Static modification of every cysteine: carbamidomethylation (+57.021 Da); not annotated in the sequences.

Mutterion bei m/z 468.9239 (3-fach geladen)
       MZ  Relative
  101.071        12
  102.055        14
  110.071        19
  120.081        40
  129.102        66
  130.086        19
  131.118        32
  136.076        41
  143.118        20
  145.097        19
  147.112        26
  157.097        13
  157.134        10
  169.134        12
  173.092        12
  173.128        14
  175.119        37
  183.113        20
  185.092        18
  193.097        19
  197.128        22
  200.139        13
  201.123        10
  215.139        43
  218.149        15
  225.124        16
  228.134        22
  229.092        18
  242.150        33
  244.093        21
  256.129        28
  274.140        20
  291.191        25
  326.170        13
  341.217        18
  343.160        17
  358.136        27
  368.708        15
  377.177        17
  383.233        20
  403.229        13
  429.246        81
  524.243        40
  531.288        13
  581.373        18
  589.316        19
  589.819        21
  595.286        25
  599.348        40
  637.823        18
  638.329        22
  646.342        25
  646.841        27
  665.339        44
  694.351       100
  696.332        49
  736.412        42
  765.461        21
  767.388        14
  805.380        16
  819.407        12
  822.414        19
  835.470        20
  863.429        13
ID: INNEVVHGIPNAK
Assignment confidence: 99%
Modifications: none; Elemental formula: C61H101N19O19; Calculated monoisotopic mass: 1403.7521 Da; Mass error: -1.6 ppm; Cleavages seen: 9 of 12; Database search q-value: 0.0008; Cleavage: one end was not made by the enzyme
Assigned peaks:
imm. E: 102.055
imm. H: 110.071
y1-H2O+: 129.102
y1-NH3+: 130.086
y1+: 147.112
a2+: 200.139
y2-NH3+: 201.123
y2+: 218.149
b2+: 228.134
int(NEV): 343.160
int(NNE): 358.136
y7++: 368.708
y4+: 429.246
y11++: 589.316
y11++ isotope: 589.819
y6+: 599.348
y12-NH3++: 637.823
y12-NH3++ isotope: 638.329
y12++: 646.342
y12++ isotope: 646.841
y7+: 736.412
y8+: 835.470
b8+: 863.429

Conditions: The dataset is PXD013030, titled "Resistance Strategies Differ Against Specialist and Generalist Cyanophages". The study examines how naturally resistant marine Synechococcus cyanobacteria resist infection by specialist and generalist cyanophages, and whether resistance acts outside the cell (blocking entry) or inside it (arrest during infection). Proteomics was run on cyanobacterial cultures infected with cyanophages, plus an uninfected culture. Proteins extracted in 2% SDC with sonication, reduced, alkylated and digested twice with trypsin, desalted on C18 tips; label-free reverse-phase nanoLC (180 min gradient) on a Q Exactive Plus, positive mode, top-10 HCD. Sample details: organism: Synechococcus; treatment: cyanophage infection. Proteolysis was carried out with trypsin. Peptides were fragmented with HCD.